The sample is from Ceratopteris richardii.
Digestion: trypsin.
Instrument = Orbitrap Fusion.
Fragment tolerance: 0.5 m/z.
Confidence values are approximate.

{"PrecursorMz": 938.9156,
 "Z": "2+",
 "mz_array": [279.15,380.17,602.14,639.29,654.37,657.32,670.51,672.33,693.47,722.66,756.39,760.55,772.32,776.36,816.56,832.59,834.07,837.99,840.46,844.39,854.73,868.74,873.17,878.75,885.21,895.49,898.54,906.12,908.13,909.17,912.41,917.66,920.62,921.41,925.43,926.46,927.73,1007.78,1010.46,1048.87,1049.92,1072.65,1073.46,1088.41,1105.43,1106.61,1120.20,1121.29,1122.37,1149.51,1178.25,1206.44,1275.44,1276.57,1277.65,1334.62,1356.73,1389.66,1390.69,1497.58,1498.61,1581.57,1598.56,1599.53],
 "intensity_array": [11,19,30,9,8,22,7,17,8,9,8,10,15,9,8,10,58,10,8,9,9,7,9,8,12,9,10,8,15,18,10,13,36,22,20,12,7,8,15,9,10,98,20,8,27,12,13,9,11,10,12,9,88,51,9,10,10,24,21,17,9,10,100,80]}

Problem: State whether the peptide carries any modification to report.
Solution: None to report.

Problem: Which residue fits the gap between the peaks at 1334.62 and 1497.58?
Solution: The gap is 162.96, which matches tyrosine (Y), residue mass 163.06.

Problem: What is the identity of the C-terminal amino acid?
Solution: That is tyrosine (Y).

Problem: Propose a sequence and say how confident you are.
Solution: {"NIMENPGWYTQYTPY": "firm"}

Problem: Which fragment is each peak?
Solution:
1598.56,b13
1275.44,y10
1599.53,b13 isotope
1276.57,y10 isotope
602.14,b5
1105.43,b9
1389.66,y11
1390.69,y11 isotope
925.43,b8-NH3
380.17,y3
1497.58,b12
772.32,y6
1106.61,b9 isotope
926.46,b8-NH3 isotope
279.15,y2
1581.57,b13-NH3
1334.62,b11
1206.44,b10
1498.61,b12 isotope
756.39,b7
1088.41,b9-NH3

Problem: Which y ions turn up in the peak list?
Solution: y2, y3, y6, y10 and y11.

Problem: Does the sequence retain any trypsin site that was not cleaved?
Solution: No missed cleavages.

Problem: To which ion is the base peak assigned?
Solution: m/z 1598.56 is due to b13, that is, the first 13 residues (NIMENPGWYTQYT), charge 1+.